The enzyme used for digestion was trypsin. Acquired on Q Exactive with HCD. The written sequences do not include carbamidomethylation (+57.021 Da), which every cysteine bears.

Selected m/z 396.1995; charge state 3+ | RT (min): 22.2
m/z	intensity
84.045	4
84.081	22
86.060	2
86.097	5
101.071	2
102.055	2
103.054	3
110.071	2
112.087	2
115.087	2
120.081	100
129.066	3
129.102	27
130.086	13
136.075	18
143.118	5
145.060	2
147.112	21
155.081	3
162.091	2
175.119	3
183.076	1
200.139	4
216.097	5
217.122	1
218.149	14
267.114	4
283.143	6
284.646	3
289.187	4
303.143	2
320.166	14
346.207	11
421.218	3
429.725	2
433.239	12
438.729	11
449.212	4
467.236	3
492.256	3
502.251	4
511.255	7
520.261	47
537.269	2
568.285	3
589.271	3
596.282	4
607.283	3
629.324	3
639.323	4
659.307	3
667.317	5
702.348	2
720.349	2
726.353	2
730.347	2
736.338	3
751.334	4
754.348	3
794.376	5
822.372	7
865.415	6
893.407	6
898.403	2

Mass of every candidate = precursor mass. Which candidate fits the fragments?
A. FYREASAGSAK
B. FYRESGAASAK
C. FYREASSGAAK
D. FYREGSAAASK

The answer is C. The b and y ion matches total 11 for A, 7 for B, 14 for C and 6 for D.

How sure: very strong, 99%
Marked peaks: y1 (147.112) | y2 (218.149) | y3 (289.187) | y4 (346.207) | y5 (433.239) | y5²⁺ (217.122) | y8 (720.349) | y9²⁺ (438.729) | y10²⁺ (520.261) | b3 (467.236) | b4 (596.282) | b5 (667.317) | b6 (754.348) | b8 (898.403) | y1-H2O (129.102) | y1-NH3 (130.086) | y2-H2O (200.139) | y9-H2O²⁺ (429.725) | y10-H2O²⁺ (511.255) | b6-H2O (736.338) | a2 (283.143) | a4 (568.285) | a5 (639.323) | a6 (726.353) | internal GA-CO (101.071) | internal GA (129.066) | internal SG (145.060) | internal SGA (216.097) | internal YRE (449.212) | immonium E-H2O (84.045) | immonium K-NH3 (84.081) | immonium E (102.055) | immonium R-NH3 (112.087) | immonium F (120.081) | immonium Y (136.075)